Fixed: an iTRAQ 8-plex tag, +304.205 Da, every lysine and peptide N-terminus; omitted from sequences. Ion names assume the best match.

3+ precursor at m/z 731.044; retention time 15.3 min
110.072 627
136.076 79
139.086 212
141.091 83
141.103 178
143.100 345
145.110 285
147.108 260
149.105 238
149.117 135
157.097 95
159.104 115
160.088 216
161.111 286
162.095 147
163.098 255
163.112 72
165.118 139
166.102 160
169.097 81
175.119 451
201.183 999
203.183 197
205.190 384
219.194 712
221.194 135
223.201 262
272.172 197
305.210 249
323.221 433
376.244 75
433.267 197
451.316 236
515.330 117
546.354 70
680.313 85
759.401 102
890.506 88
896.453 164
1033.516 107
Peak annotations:
y1: 175.12
y4: 515.33
y6: 759.40
y7: 896.45
y8: 1033.52
b1: 433.27
b2: 546.35
b5: 890.51
Imm-H: 110.07
tag ion: 305.21
Possible identities:
- QLVMNHMHHEDQLVR (0.99)
PTMs: only the fixed ones; Molecular formula: C86[13C]7H151N30[15N]O26S2; Matched intensity: 23%; Bond coverage: 8 of 14; Order not shown by the fragments: V3-N5, H6-M7, E10-D11, Q12-V14

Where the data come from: The sample analysed here came from Acanthochromis polyacanthus. Sample conditions: material: whole brain; time: juvenile, 5 weeks old; extract: protein, tryptic peptides, SCX fractionated; mixed channels: control and elevated CO2 (short-term, long-term, inter-generational) for sensitive and tolerant parental phenotypes. The protease used was trypsin. Measurements were performed with Q Exactive HF as the instrument.